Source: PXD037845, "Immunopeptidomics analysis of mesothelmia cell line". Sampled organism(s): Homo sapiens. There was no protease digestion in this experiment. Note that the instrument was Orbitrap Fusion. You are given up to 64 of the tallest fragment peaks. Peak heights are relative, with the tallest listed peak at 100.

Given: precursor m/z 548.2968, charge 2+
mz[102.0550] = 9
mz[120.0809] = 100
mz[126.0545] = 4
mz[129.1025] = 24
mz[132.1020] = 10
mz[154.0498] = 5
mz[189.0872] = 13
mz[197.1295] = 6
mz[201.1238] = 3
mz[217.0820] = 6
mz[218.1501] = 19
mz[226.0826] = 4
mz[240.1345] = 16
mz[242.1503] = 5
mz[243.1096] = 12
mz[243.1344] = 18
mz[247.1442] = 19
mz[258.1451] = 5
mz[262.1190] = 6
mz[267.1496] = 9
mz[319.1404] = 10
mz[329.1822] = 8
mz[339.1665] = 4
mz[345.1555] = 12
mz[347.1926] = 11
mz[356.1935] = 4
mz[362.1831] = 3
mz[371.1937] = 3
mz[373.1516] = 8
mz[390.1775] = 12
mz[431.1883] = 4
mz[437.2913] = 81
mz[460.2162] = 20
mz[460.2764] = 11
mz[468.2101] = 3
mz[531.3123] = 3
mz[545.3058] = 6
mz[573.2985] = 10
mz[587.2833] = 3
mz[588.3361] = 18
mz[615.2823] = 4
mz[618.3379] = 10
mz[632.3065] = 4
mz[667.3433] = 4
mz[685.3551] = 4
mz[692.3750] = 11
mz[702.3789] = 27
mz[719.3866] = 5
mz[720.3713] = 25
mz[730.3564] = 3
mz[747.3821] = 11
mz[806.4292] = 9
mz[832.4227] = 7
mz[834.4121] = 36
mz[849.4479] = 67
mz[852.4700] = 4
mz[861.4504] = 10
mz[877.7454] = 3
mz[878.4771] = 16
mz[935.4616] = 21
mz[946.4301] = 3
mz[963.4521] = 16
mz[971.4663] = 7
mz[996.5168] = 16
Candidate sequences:
#1 VFFNGALEKA (0.99)
PTMs: none | Chemical formula: C52H78N12O14 | Calculated monoisotopic mass: 1094.5760 Da | Intensity explained: 43% | Cleavages seen: 8 of 9 | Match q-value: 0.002 | From protein: Constitutive coactivator of PPAR-gamma-like protein 1 (FAM120A, Q9NZB2) | Residues: 94-103 | Order not shown by the fragments: K9-A10
Peaks accounted for: 102.06 [imm(E)], 120.08 [imm(F)], 201.12 [y2-17], 218.15 [y2], 242.15 [int. GAL], 243.11 [int. NGA], 247.14 [b2], 319.14 [int. FNG], 329.18 [y3-18], 347.19 [y3], 356.19 [int. NGAL], 371.19 [int. GALE], 390.18 [int. FNGA], 460.28 [y4], 531.31 [y5], 588.34 [y6], 685.36 [y7-17], 702.38 [y7], 832.42 [y8-17], 849.45 [y8], 996.52 [y9]